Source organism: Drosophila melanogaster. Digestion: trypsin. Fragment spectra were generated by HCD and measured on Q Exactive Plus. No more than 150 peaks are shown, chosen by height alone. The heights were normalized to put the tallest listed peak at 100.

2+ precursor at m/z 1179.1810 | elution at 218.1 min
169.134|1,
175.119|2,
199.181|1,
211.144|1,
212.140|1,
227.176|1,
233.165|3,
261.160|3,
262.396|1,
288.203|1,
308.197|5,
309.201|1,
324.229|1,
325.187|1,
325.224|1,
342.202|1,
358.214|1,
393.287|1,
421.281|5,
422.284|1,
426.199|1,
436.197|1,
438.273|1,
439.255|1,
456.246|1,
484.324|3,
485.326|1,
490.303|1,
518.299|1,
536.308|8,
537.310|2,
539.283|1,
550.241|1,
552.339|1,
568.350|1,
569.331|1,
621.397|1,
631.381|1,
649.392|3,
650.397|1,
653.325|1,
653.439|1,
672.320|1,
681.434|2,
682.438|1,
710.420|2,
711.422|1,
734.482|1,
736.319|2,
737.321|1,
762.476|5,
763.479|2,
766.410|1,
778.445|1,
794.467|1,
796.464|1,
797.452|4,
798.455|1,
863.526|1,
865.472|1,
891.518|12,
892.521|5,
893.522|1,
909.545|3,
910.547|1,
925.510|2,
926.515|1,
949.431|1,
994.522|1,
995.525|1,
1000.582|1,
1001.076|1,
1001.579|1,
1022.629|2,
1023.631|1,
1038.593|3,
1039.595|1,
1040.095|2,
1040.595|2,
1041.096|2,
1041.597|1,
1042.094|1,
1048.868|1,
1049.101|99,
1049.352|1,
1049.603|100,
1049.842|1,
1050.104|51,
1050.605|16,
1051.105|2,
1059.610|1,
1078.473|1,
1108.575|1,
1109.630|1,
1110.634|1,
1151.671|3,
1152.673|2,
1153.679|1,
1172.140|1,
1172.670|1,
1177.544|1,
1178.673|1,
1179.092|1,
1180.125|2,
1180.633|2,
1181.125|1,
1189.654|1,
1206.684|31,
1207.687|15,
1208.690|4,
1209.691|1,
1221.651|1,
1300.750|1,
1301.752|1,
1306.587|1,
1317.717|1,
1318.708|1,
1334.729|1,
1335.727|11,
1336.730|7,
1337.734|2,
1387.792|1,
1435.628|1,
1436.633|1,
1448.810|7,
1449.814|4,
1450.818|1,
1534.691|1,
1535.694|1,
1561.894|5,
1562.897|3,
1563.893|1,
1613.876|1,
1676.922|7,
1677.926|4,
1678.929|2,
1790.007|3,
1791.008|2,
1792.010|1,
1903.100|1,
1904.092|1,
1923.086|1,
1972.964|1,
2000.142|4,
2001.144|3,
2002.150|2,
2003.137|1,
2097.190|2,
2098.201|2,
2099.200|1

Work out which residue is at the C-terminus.
Arginine [R].

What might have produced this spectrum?
FIPPLLDLLEPALQSPEPVLR (confidence 0.99)

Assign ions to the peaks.
175.119 y_1 | 199.181 internal-LL-CO | 211.144 internal-IP | 227.176 internal-LL | 233.165 a_2 | 261.160 b_2 | 288.203 y_2 | 308.197 internal-IPP | 309.201 internal-IPP isotope | 324.229 internal-PLL | 342.202 internal-LLD | 358.214 b_3 | 421.281 internal-IPPL | 422.284 internal-IPPL isotope | 439.255 internal-PLLD | 484.324 y_4 | 485.326 y_4 isotope | 536.308 internal-PPLLD | 537.310 internal-PPLLD isotope | 552.339 internal-PLLDL | 568.350 b_5 | 649.392 internal-PPLLDL | 650.397 internal-PPLLDL isotope | 653.439 a_6 | 681.434 b_6 | 682.438 b_6 isotope | 710.420 y_6 | 711.422 y_6 isotope | 778.445 b_7-H2O | 796.464 b_7 | 797.452 y_7 | 798.455 y_7 isotope | 909.545 b_8 | 910.547 b_8 isotope | 925.510 y_8 | 926.515 y_8 isotope | 1000.582 y_18(2+) | 1001.076 y_18(2+) isotope | 1001.579 y_18(2+) 2nd isotope | 1022.629 b_9 | 1023.631 b_9 isotope | 1038.593 y_9 | 1039.595 y_9 isotope | 1049.101 y_19(2+) | 1049.603 y_19(2+) isotope | 1050.104 y_19(2+) 2nd isotope | 1050.605 y_19(2+) 3rd isotope | 1109.630 y_10 | 1110.634 y_10 isotope | 1151.671 b_10 | 1152.673 b_10 isotope | 1153.679 b_10 2nd isotope | 1189.654 y_11-NH3 | 1206.684 y_11 | 1207.687 y_11 isotope | 1208.690 y_11 2nd isotope | 1209.691 y_11 3rd isotope | 1317.717 y_12-H2O | 1335.727 y_12 | 1336.730 y_12 isotope | 1337.734 y_12 2nd isotope | 1448.810 y_13 | 1449.814 y_13 isotope | 1450.818 y_13 2nd isotope | 1561.894 y_14 | 1562.897 y_14 isotope | 1563.893 y_14 2nd isotope | 1676.922 y_15 | 1677.926 y_15 isotope | 1678.929 y_15 2nd isotope | 1790.007 y_16 | 1791.008 y_16 isotope | 1792.010 y_16 2nd isotope | 1903.100 y_17 | 1904.092 y_17 isotope | 2000.142 y_18 | 2001.144 y_18 isotope | 2002.150 y_18 2nd isotope | 2003.137 y_18 3rd isotope | 2097.190 y_19 | 2098.201 y_19 isotope | 2099.200 y_19 2nd isotope

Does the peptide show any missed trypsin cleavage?
There are none.

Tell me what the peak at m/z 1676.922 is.
The peak at m/z 1676.922 is y_15: the last 15 residues (DLLEPALQSPEPVLR), charge 1+.

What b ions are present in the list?
b2, b3, b5, b6, b7, b8, b9 and b10.